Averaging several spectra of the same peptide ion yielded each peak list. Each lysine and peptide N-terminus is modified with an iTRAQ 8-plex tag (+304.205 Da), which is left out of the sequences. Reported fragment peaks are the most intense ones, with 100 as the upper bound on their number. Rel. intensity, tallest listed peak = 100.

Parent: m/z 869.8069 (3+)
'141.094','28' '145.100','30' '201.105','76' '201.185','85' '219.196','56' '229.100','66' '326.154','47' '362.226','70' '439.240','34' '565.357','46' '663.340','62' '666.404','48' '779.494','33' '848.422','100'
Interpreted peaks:
internal PM-CO: 201.105
internal PM: 229.100
internal PPM: 326.154
b1: 362.226
internal IPPM: 439.240
y3: 565.357
b3: 663.340
y4: 666.404
y5: 779.494
b5: 848.422
Best candidate: GWDQGILGSDGIPPMLTGGK [highly likely, 90%]
Molecular formula: C102[13C]14H187N29[15N]2O34S
Protein: Peptidyl-prolyl cis-trans isomerase FKBP13, chloroplastic (FKBP13, Q9SCY2)

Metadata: This sample is of Arabidopsis thaliana origin. Fragmented using HCD.